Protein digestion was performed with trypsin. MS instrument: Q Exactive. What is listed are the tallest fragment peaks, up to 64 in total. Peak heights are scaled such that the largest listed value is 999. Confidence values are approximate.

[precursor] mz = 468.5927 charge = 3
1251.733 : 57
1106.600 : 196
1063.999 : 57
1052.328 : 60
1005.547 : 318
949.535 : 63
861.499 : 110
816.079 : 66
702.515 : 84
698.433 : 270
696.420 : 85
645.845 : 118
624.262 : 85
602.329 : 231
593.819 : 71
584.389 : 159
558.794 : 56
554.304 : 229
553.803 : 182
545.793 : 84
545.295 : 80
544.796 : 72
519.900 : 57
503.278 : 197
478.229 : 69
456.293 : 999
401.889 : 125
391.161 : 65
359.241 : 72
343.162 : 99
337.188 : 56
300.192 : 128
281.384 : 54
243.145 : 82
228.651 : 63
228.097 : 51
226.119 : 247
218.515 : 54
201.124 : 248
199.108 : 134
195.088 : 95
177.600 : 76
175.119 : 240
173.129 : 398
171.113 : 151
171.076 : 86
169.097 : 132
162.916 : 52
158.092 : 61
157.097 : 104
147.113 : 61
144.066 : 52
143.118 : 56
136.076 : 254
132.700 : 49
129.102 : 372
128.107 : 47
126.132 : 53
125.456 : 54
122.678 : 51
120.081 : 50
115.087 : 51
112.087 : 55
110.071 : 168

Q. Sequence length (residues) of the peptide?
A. 13 residues.

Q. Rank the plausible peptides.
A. {"ISPTGSYNKPALR": "99%"}

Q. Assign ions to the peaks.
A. y1 175.119 | y3 359.241 | y4 456.293 | y4 2+ 228.651 | y5 584.389 | y6 698.433 | y7 861.499 | y9 1005.547 | y9 2+ 503.278 | y10 1106.600 | y10 2+ 553.803 | y11 2+ 602.329 | y11 3+ 401.889 | y12 2+ 645.845 | b2 201.124 | b11 2+ 558.794 | y1-NH3 158.092 | y10-H2O 2+ 544.796 | y10-NH3 2+ 545.295 | y11-NH3 2+ 593.819 | a2 173.129 | int(PA) 169.097 | int(PT-CO) 171.113 | int(PT) 199.108 | int(NK) 243.145 | int(SPTG) 343.162 | immonium R-NH3 112.087 | immonium Y 136.076 | y10-NH3 2+ iso1 545.793 | y10 2+ iso1 554.304